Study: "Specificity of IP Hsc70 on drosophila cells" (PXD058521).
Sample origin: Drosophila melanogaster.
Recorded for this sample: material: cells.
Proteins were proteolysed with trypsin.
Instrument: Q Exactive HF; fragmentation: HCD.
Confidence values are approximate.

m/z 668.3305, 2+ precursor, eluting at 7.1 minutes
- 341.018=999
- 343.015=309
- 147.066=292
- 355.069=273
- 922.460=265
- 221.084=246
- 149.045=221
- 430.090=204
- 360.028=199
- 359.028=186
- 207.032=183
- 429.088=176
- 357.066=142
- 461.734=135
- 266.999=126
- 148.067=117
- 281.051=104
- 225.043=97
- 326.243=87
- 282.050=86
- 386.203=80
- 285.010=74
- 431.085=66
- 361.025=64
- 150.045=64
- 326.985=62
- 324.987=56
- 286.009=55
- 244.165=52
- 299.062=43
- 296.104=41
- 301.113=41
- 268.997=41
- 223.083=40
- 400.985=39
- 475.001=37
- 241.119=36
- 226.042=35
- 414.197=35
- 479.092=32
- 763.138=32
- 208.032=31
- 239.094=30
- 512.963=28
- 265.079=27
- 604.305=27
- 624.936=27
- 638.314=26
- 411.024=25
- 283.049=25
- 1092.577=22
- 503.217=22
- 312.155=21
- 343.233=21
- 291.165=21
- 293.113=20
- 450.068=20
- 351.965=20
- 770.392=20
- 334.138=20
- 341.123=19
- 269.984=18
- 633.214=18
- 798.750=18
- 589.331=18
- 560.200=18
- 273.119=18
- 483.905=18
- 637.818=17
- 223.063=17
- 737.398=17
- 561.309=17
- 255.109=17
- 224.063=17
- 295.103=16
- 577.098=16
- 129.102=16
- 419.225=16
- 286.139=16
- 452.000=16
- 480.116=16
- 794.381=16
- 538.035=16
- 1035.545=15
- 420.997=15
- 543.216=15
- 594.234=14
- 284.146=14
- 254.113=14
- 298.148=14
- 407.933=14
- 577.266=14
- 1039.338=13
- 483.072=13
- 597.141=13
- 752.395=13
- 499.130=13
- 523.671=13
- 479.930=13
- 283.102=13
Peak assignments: y(3) +GSK 291.165; y(4) +Q 419.225; y(6) +GI 589.331; y(7) +Y 752.395; y(9) +P[Oxidation]G 922.460; y(9)^2 461.734; y(10) +L 1035.545; b(4) 301.113; b(5) +L 414.197; y(1)-18 129.102; b(4)-18 283.102; a(4) 273.119; a(5) 386.203
Proposed peptides:
  GDAGLP[Oxidation]GYGIQGSK	about even
Precursor neutral mass: 1334.646 Da